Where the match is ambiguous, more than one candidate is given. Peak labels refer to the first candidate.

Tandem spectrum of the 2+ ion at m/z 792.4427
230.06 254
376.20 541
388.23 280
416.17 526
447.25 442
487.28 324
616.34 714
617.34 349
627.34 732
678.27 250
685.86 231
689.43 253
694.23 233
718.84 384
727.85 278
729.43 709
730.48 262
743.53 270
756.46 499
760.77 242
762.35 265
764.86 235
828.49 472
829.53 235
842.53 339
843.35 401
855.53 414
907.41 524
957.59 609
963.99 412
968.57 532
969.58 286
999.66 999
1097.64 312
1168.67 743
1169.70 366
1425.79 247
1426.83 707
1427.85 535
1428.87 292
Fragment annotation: 627.34 -> y5, 756.46 -> y6, 855.53 -> y7, 968.57 -> y8, 1097.64 -> y9, 1168.67 -> y10, 416.17 -> b1, 487.28 -> b2, 616.34 -> b3, 729.43 -> b4, 828.49 -> b5, 957.59 -> b6, 388.23 -> a1, 617.34 -> b3 iso1, 730.48 -> b4 iso1, 829.53 -> b5 iso1, 969.58 -> y8 iso1, 1169.70 -> y10 iso1
Best hit: [+229.1629]-WAELVEQNIPR
Est. probability: 0.99
PTMs: a TMT 6/10/11-plex tag on the N-terminus; Chemical formula: C69[13C]4H115N18[15N]O20; Theoretical neutral mass: 1582.8670 Da; Error: +2.4 ppm; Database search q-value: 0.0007; Order taken from the database: Q7-R11

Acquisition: Origin (species): Pelagomonas calceolata. Sample details: strain: CCMP1756; material: cells; medium: Aquil synthetic seawater; mixed conditions: iron replete, deplete and resupply at high and low light, day and night, plus pooled reference; fraction: 3. Protease for the digest: trypsin. Note that the data were acquired on LTQ Orbitrap Velos with CID fragmentation. The fragment scans are low resolution (about ±0.5 m/z).